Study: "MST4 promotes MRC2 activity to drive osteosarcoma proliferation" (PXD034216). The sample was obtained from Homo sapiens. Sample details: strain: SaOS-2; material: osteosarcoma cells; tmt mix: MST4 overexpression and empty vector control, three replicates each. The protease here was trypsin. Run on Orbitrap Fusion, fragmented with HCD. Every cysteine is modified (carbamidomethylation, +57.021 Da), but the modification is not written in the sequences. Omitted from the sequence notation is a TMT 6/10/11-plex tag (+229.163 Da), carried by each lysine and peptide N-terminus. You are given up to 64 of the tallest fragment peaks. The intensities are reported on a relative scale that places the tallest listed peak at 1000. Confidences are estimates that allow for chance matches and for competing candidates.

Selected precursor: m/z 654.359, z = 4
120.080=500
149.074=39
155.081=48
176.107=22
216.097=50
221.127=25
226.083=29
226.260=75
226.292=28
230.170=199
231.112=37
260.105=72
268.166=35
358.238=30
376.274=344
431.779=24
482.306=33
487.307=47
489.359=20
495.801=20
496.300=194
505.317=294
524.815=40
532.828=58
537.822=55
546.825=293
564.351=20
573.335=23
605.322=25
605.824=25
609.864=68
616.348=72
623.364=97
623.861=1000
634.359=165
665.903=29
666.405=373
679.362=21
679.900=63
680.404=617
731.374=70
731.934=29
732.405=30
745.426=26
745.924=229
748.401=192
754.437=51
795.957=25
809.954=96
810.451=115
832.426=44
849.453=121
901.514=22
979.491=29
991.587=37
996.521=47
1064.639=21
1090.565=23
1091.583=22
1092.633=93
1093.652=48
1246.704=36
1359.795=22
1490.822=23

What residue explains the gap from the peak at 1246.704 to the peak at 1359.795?
Taking the difference yields 113.091, in agreement with leucine or isoleucine (L/I), residue mass 113.084.

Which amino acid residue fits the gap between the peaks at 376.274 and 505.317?
The distance between the peaks is 129.043, which fits the residue mass of glutamate (E), 129.043.

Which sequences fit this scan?
QKFETPGIMQFTNEEK, 0.99

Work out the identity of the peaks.
376.274 -> y1; 505.317 -> y2; 634.359 -> y3; 748.401 -> y4; 849.453 -> y5; 996.521 -> y6; 431.779 -> b3^2; 991.587 -> b4; 496.300 -> b4^2; 1092.633 -> b5; 546.825 -> b5^2; 1246.704 -> b7; 623.861 -> b7^2; 1359.795 -> b8; 680.404 -> b8^2; 745.924 -> b9^2; 809.954 -> b10^2; 487.307 -> y2-H2O; 616.348 -> y3-H2O; 731.374 -> y4-NH3; 832.426 -> y5-NH3; 979.491 -> y6-NH3; 537.822 -> b5-H2O^2; 155.081 -> internal PG; 216.097 -> internal TN; 260.105 -> internal MQ; 268.166 -> internal PGI; 120.080 -> imm F; 230.170 -> whole tag; 810.451 -> b10^2 M+1

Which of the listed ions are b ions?
b3, b4, b5, b7, b8, b9 and b10.

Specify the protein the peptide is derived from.
2-oxoglutarate dehydrogenase complex component E1 (OGDH, Q02218), residues 236 to 251.